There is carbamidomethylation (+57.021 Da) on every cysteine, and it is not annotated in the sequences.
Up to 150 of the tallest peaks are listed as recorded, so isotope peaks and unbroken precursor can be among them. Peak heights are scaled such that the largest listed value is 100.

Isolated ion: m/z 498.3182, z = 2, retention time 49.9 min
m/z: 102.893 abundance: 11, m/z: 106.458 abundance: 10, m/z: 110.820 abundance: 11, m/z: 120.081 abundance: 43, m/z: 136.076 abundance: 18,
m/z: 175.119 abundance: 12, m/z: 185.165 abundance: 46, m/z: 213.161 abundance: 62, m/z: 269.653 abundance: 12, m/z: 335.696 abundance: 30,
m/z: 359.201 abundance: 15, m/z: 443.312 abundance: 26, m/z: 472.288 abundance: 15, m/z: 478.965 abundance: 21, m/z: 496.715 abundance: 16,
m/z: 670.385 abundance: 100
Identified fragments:
175.12  y1
359.20  y3
472.29  y4
670.39  y6
335.70  y6++
213.16  b2
185.17  a2
Putative peptide: IVIPTIPSR
Conf.: 99%
Mods: none
Formula: C46H82N12O12
Calculated mass: 994.6175 Da
Precursor error: +4.3 ppm
Share of listed intensity explained: 62%
Bonds covered: 5 of 8
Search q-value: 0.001
Source protein: Glutamine-dependent NAD(+) synthetase (HMPREF9195_01503, A0AA87NR30)
Position in protein: 310-318
Observed mass: 994.622 Da

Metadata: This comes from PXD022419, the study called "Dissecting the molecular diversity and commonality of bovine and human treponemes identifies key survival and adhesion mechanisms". Recorded for this sample: material: cell pellet. Digestion: trypsin. Instrument for these spectra: Q Exactive.